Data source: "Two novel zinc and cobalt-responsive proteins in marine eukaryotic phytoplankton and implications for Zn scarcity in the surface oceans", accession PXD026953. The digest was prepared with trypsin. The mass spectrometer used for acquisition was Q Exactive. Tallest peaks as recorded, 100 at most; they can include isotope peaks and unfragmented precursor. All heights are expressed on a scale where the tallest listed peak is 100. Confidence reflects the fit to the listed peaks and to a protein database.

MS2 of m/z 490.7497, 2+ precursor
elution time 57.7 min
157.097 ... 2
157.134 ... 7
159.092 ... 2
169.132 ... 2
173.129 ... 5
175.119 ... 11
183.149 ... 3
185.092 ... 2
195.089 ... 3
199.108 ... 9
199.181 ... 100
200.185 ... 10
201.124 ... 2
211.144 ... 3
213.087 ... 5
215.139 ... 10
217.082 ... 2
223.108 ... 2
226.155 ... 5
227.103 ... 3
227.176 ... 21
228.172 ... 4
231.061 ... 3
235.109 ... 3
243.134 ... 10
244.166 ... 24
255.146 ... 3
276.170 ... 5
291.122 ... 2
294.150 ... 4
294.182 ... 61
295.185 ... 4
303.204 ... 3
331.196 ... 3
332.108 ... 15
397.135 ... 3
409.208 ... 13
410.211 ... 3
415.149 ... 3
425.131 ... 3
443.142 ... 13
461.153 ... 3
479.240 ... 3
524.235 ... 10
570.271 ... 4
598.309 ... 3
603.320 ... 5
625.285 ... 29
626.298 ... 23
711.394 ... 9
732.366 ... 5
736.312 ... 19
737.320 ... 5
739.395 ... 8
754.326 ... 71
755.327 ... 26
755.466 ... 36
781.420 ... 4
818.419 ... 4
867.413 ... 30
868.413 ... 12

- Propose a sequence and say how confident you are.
  LLETDDFK
Est. probability: 0.99

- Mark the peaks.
  a2 (199.181), y6 (754.326), y2 (294.182), y7 (867.413), y5 (625.285), y6+i (755.327), b2 (227.176), y6-H2O (736.312), TDD internal (332.108), y3 (409.208), y7+i (868.413), LE-CO internal (215.139), LE internal (243.134), a2+i (200.185), y4 (524.235), y6-H2O+i (737.320), y2-H2O (276.170), y2+i (295.185), y3+i (410.211), ETDD internal (461.153), DD internal (231.061), TD internal (217.082)

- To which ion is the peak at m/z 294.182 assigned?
  The annotation at m/z 294.182 is y2, which stands for the last 2 residues (FK), charge 1+.

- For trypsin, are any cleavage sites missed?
  No site was missed.

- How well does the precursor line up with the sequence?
  Calculation gives m/z 490.7504, hence an error of -1.4 ppm.

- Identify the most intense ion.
  What appears at m/z 199.181 is a2, namely the first 2 residues (LL), charge 1+, minus CO.